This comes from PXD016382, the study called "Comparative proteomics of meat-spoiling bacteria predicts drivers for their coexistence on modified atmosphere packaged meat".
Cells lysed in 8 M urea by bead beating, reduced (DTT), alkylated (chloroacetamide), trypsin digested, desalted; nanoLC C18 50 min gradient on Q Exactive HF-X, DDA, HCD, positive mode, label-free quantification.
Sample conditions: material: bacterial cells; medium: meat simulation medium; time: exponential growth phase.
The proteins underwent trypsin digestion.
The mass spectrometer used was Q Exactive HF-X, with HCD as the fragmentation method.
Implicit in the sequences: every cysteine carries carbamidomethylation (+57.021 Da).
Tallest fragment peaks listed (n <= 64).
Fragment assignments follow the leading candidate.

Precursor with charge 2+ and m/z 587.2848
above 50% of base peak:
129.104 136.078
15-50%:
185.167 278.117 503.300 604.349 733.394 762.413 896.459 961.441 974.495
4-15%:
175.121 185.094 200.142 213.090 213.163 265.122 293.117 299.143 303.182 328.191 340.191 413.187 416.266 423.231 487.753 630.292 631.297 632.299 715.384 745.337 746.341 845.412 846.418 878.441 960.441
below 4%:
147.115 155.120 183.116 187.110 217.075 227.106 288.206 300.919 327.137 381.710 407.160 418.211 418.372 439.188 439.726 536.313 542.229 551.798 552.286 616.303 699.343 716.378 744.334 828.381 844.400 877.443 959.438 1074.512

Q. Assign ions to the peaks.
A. 175.121 = y1, 288.206 = y2, 416.266 = y4, 503.300 = y5, 604.349 = y6, 733.394 = y7, 896.459 = y8, 278.117 = b3, 715.384 = y7-H2O, 878.441 = y8-H2O, 439.726 = y8-H2O 2+, 136.078 = immonium Y

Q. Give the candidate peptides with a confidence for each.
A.
1) GGYYETSGALR (90%)
Another precursor seems to contribute: VLDVNPDDQR [z=2] - 213.163 = b2, 303.182 = y2, 328.191 = b3, 418.211 = y3, 630.292 = y5, 744.334 = y6